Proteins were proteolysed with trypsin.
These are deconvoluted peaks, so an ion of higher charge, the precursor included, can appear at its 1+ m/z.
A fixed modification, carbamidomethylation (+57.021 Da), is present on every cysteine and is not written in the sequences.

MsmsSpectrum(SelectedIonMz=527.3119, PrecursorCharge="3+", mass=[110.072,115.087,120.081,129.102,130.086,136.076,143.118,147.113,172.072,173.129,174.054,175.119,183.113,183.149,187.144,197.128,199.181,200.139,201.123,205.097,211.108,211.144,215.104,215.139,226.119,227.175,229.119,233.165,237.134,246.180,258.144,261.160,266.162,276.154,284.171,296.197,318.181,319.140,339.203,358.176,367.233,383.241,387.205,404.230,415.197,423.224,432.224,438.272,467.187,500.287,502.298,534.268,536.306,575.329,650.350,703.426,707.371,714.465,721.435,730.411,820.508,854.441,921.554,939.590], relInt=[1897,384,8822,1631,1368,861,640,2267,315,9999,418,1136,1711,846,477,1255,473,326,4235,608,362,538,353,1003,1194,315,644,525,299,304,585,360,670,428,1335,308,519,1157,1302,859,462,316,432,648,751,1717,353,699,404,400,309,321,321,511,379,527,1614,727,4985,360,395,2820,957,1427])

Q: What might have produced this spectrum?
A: EVFGIITVPQLVHK, probability 0.99

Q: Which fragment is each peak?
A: {"y1": 147.113, "y2": 284.171, "y3": 383.241, "y6": 721.435, "y7": 820.508, "y8": 921.554, "b2": 229.119, "y1-H2O": 129.102, "y1-NH3": 130.086, "y2-H2O": 266.162, "b2-H2O": 211.108, "b3-H2O": 358.176, "b4-H2O": 415.197, "a2": 201.123, "int(FGI)": 318.181, "int(PQL)": 339.203, "int(VPQL)": 438.272, "int(PQLVH)": 575.329, "imm H": 110.072, "imm F": 120.081}

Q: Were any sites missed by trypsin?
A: Missed sites: 0.

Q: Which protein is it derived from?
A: SFRICE_003790 (SFRICE_003790, A0A2H1VIS5, Spodoptera frugiperda), residues 73 to 86; it is shared, with other genes numbering 1.

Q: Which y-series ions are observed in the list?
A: y1, y2, y3, y6, y7 and y8.

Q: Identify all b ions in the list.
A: b2.